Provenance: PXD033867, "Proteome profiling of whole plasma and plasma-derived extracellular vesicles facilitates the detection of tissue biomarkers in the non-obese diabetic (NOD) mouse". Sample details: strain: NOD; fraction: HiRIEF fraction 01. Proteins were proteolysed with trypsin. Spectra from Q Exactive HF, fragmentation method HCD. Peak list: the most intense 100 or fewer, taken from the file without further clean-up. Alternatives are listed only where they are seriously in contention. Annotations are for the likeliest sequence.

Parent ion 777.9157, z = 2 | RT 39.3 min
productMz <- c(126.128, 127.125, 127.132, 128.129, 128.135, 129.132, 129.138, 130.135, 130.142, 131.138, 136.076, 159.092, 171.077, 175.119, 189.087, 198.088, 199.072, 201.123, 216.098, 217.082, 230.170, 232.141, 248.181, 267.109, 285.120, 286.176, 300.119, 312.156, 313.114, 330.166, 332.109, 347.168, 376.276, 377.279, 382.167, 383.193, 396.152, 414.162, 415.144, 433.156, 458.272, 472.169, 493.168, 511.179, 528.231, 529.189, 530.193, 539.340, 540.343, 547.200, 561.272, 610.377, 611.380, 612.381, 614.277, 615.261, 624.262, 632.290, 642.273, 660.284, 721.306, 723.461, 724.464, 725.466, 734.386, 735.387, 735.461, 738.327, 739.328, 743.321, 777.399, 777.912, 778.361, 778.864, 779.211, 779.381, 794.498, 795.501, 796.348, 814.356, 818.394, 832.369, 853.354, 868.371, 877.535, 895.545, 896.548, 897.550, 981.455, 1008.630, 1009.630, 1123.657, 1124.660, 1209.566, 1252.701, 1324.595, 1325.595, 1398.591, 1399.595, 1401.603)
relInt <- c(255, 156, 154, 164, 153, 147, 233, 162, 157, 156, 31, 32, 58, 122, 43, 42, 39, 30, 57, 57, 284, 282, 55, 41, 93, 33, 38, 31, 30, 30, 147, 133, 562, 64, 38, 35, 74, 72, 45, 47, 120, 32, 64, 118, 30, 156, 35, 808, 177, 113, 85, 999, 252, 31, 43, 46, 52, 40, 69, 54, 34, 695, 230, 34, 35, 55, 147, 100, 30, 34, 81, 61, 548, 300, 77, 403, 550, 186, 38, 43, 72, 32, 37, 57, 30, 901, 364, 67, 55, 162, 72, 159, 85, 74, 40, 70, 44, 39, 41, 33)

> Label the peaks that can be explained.
126.128 = reporter, 127.125 = reporter, 127.132 = reporter, 128.129 = reporter, 128.135 = reporter, 129.132 = reporter, 129.138 = reporter, 130.135 = reporter, 130.142 = reporter, 131.138 = reporter, 136.076 = imm(Y), 171.077 = internal TS-H2O, 189.087 = internal TS, 198.088 = b3-H2O, 199.072 = internal SE-H2O, 216.098 = b3, 217.082 = internal SE, 230.170 = intact tag, 285.120 = b4-H2O, 286.176 = internal ITA, 312.156 = internal DIT-H2O, 330.166 = internal DIT, 332.109 = internal SED, 376.276 = y1, 377.279 = y1+i, 414.162 = b5-H2O, 433.156 = internal TSED, 529.189 = b6-H2O, 530.193 = b6-H2O+i, 539.340 = y2, 540.343 = y2+i, 547.200 = b6, 610.377 = y3, 611.380 = y3+i, 612.381 = y3+2i, 632.290 = a7, 642.273 = b7-H2O, 660.284 = b7, 723.461 = y4, 724.464 = y4+i, 725.466 = y4+2i, 743.321 = b8-H2O, 777.912 = p(2+), 794.498 = y5, 795.501 = y5+i, 814.356 = b9-H2O, 832.369 = b9, 877.535 = y6-H2O, 895.545 = y6, 896.548 = y6+i, 897.550 = y6+2i, 1008.630 = y7, 1009.630 = y7+i, 1123.657 = y8, 1124.660 = y8+i, 1252.701 = y9

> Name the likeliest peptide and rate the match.
GGTSEDITALAYK(tmt)
P(correct): 0.99

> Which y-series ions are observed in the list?
y1, y2, y3, y4, y5, y6, y7, y8 and y9.

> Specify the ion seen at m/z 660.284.
m/z 660.284 is b7: the first 7 residues (GGTSEDI), charge 1+.